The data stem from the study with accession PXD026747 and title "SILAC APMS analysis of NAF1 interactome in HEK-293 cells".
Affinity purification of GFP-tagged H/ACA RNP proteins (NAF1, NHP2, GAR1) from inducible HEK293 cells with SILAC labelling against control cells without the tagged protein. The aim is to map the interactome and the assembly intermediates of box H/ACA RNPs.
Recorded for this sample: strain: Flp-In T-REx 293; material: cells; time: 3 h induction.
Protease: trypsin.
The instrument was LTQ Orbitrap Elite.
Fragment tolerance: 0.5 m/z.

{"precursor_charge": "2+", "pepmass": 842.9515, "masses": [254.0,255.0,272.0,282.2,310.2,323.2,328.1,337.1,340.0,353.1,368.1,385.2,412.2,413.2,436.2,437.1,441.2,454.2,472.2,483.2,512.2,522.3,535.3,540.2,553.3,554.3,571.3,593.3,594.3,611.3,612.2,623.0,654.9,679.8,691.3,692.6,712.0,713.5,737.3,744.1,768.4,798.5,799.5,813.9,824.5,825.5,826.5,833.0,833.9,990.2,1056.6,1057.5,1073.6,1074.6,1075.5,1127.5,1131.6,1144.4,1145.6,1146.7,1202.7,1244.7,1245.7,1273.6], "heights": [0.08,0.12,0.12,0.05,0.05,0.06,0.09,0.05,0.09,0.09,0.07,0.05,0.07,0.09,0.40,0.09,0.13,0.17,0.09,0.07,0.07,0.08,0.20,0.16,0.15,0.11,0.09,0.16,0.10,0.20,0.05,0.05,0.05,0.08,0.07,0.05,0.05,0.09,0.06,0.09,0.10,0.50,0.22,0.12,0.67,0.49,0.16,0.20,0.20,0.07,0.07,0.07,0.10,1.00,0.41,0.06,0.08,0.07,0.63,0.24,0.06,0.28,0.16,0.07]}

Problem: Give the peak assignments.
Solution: 412.2 y3; 483.2 y4; 554.3 y5; 691.3 y6; 1074.6 y10; 1145.6 y11; 1244.7 y12; 623.0 y12 2+; 679.8 y13 2+; 744.1 y14 2+; 328.1 b3; 441.2 b4; 540.2 b5; 611.3 b6; 1131.6 b11; 1202.7 b12; 1273.6 b13; 1056.6 y10-H2O; 1057.5 y10-NH3; 310.2 b3-H2O; 522.3 b5-H2O; 593.3 b6-H2O; 413.2 a4; 512.2 a5; 612.2 b6 13C; 1075.5 y10 13C; 1146.7 y11 13C; 1245.7 y12 13C

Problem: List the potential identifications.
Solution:
1) TPEIVAPQSAHAAFNK[Label:2H(4)]	0.99

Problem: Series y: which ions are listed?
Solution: y3, y4, y5, y6, y10, y11, y12, y13 and y14.

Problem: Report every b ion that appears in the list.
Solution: b3, b4, b5, b6, b11, b12 and b13.

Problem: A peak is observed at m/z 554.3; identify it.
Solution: The signal at m/z 554.3 is annotated y5: the last 5 residues (AAFNK), charge 1+.

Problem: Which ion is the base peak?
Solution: Peak at m/z 1074.6, assigned y10: the last 10 residues (PQSAHAAFNK), charge 1+.